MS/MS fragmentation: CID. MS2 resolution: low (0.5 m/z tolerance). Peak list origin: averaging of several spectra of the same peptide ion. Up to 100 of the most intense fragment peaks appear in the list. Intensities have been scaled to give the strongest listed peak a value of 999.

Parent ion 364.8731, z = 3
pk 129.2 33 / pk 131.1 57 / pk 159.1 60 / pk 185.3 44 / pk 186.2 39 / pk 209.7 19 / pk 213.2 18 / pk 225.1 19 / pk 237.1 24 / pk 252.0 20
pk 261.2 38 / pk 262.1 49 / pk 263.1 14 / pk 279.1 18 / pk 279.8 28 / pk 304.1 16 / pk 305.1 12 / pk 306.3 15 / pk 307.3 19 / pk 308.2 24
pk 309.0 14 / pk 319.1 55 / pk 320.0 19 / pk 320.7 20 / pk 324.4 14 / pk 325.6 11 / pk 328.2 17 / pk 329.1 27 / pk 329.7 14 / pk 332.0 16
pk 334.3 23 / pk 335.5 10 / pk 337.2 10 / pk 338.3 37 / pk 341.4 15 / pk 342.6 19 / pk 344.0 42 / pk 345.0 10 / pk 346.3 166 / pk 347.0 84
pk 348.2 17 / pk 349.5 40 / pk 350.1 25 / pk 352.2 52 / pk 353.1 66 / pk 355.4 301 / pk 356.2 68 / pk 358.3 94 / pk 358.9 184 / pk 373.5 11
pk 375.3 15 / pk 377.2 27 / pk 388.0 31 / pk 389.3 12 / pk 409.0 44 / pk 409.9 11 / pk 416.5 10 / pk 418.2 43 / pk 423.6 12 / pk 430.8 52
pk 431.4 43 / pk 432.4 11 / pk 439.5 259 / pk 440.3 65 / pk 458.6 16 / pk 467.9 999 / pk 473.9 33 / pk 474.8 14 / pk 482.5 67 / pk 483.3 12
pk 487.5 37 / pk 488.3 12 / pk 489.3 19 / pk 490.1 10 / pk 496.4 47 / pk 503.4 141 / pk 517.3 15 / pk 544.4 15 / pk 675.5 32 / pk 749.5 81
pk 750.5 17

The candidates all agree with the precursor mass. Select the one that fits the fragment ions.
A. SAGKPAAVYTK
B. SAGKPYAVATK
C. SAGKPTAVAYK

B, SAGKPYAVATK.

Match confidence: 99%
Marked peaks: y3 (319.1); y4 (418.2); y7 (749.5); y8^2+ (439.5); y9^2+ (467.9); y10^2+ (503.4); b2 (159.1); b4 (344.0); b7^2+ (338.3); b10^2+ (473.9); a2 (131.1); precursor-18^3+ (358.9); y7 isotope (750.5)